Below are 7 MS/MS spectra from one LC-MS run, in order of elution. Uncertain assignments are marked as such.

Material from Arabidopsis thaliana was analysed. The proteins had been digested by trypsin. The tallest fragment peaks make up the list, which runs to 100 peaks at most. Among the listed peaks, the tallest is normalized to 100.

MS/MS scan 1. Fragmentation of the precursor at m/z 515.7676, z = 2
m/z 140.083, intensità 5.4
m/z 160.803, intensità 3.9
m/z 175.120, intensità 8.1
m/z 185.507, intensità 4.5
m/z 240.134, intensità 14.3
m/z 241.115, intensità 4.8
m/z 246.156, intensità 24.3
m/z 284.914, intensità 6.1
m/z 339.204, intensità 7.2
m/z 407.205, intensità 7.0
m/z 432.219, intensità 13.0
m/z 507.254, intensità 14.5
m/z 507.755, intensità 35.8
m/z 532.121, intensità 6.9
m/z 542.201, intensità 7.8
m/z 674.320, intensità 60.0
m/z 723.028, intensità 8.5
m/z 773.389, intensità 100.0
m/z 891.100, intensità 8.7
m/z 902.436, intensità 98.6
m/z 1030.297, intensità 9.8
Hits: {"KEVNQGEAR": "very strong"}
Calculated monoisotopic mass: 1029.5203 Da | Precursor mass error: +0.3 ppm | Order taken from the database: N4-Q5, G6-E7
Fragment annotation:
ion	m/z
y1	175.120
b2-H2O	240.134
b2-NH3	241.115
y2	246.156
b3-H2O	339.204
y4	432.219
parent-NH3(2+)	507.254
y6	674.320
y7	773.389
y8	902.436

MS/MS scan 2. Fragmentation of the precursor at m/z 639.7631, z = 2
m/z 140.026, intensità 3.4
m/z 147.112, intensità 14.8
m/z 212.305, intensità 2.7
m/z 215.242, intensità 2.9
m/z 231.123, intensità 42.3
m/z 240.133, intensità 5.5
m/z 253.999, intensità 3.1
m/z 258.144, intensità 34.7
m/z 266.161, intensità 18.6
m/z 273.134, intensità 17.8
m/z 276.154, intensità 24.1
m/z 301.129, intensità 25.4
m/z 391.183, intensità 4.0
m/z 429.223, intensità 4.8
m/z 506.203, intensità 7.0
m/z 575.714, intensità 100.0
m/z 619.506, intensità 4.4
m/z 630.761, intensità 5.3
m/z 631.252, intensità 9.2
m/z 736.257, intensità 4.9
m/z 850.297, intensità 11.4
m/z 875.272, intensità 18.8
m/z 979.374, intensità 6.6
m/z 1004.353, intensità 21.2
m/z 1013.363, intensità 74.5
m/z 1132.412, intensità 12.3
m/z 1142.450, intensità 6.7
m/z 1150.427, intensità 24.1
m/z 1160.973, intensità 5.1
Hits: {"KHYNDDDDEK": "strong", "KHYDNDDDEK": "very weak"}
More than one peptide fits the precursor and some of the fragments.
Calculated monoisotopic mass: 1277.5160 Da | Precursor mass error: -3.4 ppm | Order taken from the database: none
Fragment annotation for the leading candidate:
ion	m/z
y1	147.112
y2-H2O	258.144
b2	266.161
internal HY-CO	273.134
y2	276.154
internal HY	301.129
y3	391.183
b3	429.223
y4	506.203
y9(2+)	575.714
parent-H2O(2+)	630.761
parent-NH3(2+)	631.252
y6	736.257
y7	850.297
y8	1013.363
b9	1132.412
y9	1150.427

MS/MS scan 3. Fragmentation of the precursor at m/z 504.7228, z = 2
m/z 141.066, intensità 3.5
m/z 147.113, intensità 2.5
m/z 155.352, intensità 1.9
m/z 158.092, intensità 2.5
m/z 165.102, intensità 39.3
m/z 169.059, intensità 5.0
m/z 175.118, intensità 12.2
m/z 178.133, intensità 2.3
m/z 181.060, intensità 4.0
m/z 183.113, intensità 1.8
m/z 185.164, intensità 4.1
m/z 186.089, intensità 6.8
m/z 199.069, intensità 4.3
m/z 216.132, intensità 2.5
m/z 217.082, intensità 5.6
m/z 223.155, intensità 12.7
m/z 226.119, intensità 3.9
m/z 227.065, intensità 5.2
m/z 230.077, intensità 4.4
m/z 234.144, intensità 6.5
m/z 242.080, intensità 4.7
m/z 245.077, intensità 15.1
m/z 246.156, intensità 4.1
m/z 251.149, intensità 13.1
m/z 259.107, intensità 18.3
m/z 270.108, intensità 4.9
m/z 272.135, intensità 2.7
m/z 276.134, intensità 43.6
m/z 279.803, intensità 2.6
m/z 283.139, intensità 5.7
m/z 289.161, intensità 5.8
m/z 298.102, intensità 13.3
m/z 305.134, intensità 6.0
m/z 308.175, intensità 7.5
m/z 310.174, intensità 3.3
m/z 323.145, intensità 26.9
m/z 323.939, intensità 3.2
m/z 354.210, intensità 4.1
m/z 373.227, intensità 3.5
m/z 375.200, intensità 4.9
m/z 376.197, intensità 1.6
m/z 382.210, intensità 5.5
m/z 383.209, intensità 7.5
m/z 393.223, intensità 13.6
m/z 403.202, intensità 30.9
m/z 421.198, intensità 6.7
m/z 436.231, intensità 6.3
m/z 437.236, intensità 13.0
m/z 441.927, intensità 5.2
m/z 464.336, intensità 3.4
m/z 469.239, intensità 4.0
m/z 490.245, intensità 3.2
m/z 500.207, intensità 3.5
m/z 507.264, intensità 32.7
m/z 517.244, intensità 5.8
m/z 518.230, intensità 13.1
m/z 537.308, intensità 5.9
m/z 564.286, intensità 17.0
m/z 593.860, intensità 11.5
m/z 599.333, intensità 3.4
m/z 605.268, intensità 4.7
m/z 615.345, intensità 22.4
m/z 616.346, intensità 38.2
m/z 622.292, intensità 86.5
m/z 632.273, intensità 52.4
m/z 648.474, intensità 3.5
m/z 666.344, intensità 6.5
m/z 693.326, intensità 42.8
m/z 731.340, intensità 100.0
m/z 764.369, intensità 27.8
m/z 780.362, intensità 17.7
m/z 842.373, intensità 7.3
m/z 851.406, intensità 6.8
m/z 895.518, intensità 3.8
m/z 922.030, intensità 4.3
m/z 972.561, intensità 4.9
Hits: none found

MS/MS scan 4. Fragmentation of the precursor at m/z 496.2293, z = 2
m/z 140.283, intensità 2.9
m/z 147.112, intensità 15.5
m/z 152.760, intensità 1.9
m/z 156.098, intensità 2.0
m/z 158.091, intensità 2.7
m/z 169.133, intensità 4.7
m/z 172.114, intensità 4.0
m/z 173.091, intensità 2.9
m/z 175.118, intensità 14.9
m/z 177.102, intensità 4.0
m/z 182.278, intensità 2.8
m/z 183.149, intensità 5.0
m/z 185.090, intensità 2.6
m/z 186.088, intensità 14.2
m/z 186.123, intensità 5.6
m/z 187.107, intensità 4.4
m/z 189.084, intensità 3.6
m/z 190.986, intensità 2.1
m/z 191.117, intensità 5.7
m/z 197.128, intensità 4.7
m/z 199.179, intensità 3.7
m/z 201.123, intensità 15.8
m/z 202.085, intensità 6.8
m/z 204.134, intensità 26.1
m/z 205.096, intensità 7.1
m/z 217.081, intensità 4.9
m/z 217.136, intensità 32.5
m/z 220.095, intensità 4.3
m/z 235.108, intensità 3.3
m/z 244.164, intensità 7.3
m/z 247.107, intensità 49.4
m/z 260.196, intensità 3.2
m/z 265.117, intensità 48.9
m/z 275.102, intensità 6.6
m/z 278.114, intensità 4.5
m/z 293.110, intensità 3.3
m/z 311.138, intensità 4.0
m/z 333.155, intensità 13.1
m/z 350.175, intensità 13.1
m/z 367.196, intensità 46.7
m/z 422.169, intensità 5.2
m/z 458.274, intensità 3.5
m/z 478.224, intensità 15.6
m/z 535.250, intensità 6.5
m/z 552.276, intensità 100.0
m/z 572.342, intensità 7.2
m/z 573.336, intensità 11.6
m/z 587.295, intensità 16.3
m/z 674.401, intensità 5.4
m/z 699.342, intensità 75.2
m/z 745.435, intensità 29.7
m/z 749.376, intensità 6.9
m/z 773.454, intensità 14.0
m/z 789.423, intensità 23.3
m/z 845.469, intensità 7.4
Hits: {"EYFGQYGK": "strong"}
Calculated monoisotopic mass: 990.4447 Da | Precursor mass error: -0.7 ppm | Order taken from the database: E1-Y2, G4-Q5
Fragment annotation:
ion	m/z
y1	147.112
internal GQ-CO	158.091
internal FG-CO	177.102
internal GQ	186.088
y2-H2O	186.123
y2-NH3	187.107
y2	204.134
internal FG	205.096
a2	265.117
b2-H2O	275.102
b2	293.110
internal YF	311.138
internal FGQ	333.155
y6(2+)	350.175
y3	367.196
b3-H2O	422.169
y4-NH3	478.224
y5-NH3	535.250
y5	552.276
y6	699.342

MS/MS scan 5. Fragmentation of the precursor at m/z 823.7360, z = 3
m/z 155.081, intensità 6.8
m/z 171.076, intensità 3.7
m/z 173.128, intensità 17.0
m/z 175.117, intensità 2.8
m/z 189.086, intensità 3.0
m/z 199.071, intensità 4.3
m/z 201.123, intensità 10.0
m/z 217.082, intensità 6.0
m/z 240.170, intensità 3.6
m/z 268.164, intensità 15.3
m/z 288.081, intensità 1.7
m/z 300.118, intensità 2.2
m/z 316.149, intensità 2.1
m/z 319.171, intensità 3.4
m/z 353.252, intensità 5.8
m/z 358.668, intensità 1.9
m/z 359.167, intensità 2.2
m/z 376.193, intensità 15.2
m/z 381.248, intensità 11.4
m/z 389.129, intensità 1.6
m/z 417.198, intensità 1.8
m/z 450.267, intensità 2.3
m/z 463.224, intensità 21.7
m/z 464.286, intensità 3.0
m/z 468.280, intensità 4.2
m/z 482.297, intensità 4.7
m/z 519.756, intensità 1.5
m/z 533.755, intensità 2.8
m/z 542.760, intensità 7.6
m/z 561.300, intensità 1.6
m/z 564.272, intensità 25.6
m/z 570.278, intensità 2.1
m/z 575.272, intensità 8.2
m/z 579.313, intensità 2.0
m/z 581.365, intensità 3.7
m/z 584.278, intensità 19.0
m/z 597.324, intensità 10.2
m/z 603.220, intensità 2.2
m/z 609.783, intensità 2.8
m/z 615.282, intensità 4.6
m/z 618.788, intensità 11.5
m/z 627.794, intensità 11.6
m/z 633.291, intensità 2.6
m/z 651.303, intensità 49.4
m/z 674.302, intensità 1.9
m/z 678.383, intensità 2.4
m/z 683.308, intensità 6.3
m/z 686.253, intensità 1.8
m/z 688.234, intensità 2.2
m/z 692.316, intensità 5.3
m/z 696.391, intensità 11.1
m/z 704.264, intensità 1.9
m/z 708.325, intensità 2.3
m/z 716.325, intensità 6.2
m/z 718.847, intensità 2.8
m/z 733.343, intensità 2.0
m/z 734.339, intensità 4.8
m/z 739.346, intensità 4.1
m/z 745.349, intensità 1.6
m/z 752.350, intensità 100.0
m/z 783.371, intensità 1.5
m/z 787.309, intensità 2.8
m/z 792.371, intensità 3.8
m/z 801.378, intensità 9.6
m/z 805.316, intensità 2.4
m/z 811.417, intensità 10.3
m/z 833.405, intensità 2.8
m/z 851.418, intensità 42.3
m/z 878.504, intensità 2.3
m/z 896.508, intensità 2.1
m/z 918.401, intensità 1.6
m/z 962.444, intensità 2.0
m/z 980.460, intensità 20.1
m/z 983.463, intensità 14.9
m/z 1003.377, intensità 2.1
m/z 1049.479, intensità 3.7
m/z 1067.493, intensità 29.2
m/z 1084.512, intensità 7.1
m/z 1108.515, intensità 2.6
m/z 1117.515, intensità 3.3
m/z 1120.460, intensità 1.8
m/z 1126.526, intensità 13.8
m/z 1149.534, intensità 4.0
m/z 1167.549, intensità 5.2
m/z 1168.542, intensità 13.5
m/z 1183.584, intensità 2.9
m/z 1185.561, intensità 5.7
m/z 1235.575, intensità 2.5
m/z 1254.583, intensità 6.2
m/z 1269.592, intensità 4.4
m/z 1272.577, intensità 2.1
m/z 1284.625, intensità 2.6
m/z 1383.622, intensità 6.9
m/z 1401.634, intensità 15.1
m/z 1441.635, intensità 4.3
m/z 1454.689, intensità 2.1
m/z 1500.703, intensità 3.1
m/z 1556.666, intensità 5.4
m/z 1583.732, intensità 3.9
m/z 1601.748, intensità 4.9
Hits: unassigned

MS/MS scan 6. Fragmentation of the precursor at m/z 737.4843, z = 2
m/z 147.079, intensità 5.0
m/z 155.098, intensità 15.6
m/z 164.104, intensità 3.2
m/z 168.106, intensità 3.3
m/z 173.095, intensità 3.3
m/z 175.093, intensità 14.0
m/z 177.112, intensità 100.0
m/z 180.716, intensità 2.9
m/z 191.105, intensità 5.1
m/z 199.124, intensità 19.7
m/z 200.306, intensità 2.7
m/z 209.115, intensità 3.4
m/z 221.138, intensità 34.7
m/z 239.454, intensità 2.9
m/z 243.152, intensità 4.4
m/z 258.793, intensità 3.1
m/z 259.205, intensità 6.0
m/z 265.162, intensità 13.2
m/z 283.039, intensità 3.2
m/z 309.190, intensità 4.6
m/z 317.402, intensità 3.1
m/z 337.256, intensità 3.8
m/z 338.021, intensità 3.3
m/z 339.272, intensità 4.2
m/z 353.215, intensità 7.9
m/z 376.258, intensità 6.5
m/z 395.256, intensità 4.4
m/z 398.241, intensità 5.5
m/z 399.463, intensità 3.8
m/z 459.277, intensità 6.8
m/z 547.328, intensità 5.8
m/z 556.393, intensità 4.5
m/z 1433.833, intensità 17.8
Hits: none found

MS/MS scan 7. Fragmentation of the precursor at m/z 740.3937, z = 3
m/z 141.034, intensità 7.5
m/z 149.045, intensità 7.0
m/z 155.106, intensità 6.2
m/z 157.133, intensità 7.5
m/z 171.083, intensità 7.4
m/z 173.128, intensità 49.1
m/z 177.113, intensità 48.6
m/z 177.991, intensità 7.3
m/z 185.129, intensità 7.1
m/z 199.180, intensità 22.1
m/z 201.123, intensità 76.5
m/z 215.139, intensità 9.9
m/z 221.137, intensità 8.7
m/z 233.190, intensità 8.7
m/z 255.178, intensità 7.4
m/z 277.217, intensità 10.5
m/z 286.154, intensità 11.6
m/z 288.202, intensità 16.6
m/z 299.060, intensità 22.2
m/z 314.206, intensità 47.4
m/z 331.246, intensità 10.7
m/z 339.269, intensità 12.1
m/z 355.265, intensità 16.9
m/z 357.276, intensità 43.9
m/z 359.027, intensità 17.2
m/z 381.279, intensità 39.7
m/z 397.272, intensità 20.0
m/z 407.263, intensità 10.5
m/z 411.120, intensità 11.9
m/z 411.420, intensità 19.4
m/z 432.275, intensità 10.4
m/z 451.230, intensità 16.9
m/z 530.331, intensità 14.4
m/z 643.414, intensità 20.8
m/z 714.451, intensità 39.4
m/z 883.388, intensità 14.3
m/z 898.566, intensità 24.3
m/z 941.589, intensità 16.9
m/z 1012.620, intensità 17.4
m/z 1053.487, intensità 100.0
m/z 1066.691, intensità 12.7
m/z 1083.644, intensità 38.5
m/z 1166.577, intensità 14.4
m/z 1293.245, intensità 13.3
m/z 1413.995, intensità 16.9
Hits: unassigned